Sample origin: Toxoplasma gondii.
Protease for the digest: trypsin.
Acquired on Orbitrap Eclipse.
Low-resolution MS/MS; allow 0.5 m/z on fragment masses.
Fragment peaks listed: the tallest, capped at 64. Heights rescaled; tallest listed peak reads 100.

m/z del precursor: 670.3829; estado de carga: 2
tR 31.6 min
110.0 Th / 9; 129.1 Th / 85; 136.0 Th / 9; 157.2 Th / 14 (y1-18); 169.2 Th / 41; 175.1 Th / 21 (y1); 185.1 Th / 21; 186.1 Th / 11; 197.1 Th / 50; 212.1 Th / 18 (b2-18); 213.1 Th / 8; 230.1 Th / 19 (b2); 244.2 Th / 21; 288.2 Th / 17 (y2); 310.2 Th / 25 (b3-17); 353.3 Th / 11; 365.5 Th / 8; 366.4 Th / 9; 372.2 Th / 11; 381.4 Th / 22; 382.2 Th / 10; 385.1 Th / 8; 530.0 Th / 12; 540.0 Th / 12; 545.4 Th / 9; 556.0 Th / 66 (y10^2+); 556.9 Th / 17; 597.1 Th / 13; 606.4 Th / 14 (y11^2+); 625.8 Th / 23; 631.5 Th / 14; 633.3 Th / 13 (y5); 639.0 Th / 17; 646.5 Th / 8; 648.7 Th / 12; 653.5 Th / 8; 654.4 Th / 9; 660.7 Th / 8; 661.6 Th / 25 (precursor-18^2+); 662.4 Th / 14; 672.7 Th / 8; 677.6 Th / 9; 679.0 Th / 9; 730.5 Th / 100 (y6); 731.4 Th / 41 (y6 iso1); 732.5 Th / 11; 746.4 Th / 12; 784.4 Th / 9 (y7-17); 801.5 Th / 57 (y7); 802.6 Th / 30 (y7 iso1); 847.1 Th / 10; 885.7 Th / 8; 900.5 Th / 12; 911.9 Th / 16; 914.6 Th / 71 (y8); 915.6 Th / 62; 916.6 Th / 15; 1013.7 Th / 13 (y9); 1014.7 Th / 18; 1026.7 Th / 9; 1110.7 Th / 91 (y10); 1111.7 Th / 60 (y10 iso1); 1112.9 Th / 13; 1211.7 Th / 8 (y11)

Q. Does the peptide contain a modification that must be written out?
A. Negative.

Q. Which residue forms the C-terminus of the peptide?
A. Arginine [R].

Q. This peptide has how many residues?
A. Its length is 12 residues.

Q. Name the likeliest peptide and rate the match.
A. KTPVLAPSEELR (prob. 0.99)

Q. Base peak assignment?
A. Peak at m/z 730.5, assigned y6: the last 6 residues (PSEELR), charge 1+.